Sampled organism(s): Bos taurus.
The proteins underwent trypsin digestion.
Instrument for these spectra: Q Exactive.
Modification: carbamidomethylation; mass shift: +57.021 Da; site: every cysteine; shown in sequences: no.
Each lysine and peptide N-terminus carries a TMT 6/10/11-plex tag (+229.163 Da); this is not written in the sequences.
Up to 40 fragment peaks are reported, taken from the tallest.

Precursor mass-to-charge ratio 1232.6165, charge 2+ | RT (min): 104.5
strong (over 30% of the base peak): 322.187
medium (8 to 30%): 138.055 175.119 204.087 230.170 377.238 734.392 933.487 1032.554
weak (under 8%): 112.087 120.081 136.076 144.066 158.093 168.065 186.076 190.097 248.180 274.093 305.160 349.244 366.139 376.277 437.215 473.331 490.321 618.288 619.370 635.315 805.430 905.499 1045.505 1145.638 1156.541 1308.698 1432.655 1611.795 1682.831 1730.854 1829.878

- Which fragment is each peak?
  * 175.119 = y1 +R
* 322.187 = y2 +F
* 437.215 = y3 +N(+0.98)
* 635.315 = y5 +PT
* 1730.854 = y15
* 377.238 = b1 +F
* 490.321 = b2 +I
* 619.370 = b3 +E
* 734.392 = b4 +D
* 805.430 = b5 +A
* 933.487 = b6 +Q
* 1032.554 = b7 +V
* 1145.638 = b8 +L
* 1308.698 = b9 +Y
* 1611.795 = b12 +SSE
* 1682.831 = b13 +A
* 158.093 = y1-NH3
* 305.160 = y2-NH3
* 618.288 = y5-NH3
* 349.244 = a1
* 112.087 = imm(R-NH3)
* 120.081 = imm(F)
* 136.076 = imm(Y)
* 230.170 = whole tag

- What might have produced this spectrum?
  FIEDAQVLYSSEAFPTN(+0.98)FR
Conf.: high

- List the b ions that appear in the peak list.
  b1, b2, b3, b4, b5, b6, b7, b8, b9, b12 and b13.

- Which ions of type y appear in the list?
  y1, y2, y3, y5 and y15.